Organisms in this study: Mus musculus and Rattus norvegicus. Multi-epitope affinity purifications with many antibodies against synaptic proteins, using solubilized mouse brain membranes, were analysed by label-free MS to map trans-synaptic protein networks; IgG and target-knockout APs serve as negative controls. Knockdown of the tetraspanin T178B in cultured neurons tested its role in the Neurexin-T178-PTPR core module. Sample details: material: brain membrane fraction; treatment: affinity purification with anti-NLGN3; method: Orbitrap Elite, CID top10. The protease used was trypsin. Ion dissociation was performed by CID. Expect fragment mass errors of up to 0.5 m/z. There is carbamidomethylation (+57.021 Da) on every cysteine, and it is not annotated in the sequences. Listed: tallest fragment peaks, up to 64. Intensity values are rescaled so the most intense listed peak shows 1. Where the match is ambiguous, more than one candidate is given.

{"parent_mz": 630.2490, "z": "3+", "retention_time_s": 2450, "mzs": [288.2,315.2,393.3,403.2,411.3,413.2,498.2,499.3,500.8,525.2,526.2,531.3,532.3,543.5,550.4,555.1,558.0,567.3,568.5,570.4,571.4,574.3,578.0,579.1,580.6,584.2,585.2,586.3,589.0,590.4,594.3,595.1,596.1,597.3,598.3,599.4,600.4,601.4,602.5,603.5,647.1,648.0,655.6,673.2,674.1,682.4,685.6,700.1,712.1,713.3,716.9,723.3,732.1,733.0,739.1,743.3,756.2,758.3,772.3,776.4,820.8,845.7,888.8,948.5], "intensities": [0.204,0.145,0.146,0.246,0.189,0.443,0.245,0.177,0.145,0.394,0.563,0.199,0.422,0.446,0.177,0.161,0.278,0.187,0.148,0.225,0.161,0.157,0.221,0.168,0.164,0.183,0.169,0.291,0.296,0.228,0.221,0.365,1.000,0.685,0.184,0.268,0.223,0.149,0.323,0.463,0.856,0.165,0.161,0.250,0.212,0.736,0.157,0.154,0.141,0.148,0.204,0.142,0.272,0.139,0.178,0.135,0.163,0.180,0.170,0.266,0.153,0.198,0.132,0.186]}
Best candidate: [Gln->pyro-Glu]-QGEDLADNDGDEDEDIR - confident
PTMs: cyclisation to pyroglutamate on the N-terminus; Chemical formula: C73H109N21O38; Calculated monoisotopic mass: 1887.7242 Da; Precursor mass error: +0.5 ppm; Measured neutral mass: 1887.725 Da
Peak assignments: 647.1 y11++ or y5; 682.4 y12++; 526.2 b5; 413.2 b4; 532.3 y4; 776.4 y6; 403.2 y3; 498.2 a5; 288.2 y2